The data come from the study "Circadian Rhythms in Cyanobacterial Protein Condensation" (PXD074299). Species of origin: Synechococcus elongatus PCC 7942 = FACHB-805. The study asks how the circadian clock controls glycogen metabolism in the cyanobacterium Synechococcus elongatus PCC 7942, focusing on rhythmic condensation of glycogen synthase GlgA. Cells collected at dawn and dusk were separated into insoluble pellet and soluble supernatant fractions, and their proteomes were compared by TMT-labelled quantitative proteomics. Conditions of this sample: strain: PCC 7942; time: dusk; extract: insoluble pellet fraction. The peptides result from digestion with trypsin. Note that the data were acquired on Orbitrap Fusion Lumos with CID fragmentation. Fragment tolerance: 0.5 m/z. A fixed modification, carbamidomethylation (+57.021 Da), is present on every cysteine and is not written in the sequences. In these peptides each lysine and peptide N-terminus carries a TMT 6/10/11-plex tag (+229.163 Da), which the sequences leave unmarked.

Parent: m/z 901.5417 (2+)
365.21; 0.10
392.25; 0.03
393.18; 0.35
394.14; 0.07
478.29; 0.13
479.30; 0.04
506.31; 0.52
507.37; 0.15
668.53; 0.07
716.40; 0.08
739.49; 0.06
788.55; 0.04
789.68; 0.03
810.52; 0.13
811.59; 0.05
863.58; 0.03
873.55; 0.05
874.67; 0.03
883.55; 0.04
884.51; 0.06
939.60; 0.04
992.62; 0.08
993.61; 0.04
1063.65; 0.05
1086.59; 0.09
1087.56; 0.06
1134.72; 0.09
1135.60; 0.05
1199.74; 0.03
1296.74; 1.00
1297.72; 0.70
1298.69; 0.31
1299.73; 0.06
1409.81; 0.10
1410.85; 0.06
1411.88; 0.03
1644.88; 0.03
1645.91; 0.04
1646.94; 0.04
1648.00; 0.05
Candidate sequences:
1) YIPIFEAAPLIIGR [confident]
Molecular formula: C85[13C]4H141N18[15N]O20
Matched intensity: 82%
Bond coverage: 8 of 13
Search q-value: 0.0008
Stretches of unproven order: P9-R14
Labelled peaks: 365.21 a1, 393.18 b1, 394.14 b1 M+1, 478.29 a2, 506.31 b2, 507.37 b2 M+1, 668.53 y6, 716.40 b4, 739.49 y7, 810.52 y8, 811.59 y8 M+1, 863.58 b5, 939.60 y9, 992.62 b6, 993.61 b6 M+1, 1063.65 b7, 1086.59 y10, 1087.56 y10 M+1, 1134.72 b8, 1135.60 b8 M+1, 1199.74 y11, 1296.74 y12, 1297.72 y12 M+1, 1409.81 y13, 1410.85 y13 M+1